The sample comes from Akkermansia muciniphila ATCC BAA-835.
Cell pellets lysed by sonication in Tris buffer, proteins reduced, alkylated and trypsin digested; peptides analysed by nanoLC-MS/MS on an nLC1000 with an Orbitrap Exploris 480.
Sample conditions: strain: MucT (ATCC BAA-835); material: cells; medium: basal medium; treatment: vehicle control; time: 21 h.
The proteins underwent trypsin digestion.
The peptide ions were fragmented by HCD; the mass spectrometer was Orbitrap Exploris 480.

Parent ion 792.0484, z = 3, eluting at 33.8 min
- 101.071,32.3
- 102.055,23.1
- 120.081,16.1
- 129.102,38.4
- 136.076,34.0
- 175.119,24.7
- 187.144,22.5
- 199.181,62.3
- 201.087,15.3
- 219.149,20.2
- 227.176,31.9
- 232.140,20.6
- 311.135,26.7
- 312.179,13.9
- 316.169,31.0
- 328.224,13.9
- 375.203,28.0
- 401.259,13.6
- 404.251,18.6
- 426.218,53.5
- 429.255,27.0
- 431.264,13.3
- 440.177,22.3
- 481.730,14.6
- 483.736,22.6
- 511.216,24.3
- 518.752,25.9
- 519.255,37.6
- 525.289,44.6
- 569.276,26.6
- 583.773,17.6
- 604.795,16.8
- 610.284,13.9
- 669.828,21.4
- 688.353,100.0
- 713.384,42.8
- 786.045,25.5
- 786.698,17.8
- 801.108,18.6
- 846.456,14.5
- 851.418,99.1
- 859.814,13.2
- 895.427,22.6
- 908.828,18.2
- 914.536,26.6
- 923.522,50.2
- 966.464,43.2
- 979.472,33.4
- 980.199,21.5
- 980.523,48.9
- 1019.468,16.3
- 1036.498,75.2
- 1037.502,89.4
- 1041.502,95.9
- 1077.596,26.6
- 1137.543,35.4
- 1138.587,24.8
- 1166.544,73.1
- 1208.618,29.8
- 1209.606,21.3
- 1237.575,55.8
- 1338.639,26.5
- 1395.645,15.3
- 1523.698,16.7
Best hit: [-17.0265]-QAQEAVREAAEATGQYYVNHR, 0.99
PTMs: cyclisation to pyroglutamate on the N-terminus; Molecular formula: C101H152N32O35; Explained intensity: 59%; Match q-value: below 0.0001; Organism: Akkermansia muciniphila; Measured neutral mass: 2373.123 Da
Annotated peaks:
101.071 → imm(Q)
102.055 → imm(E)
136.076 → imm(Y)
175.119 → y1
201.087 → EA internal
311.135 → b3
312.179 → y2
426.218 → y3
440.177 → b4
481.730 → y7-NH3^2
483.736 → b9^2
511.216 → b5
518.752 → y8^2
519.255 → b10^2
525.289 → y4
569.276 → y9^2
583.773 → b11^2
604.795 → y10^2
610.284 → b6
688.353 → y5
786.045 → precursor-H2O^3
851.418 → y6
895.427 → b8
966.464 → b9
979.472 → y7
1019.468 → y8-NH3
1036.498 → y8
1037.502 → b10
1137.543 → y9
1166.544 → b11
1237.575 → b12
1338.639 → b13
1395.645 → b14
1523.698 → b15
Apparently also in the isolation window: IITLFGGLDQKGMPTNKLVSKPLPPDLGSK (4+, m/z 791.95): b2 227.176, b3 328.224, y4 404.251, y7 713.384, y9 923.522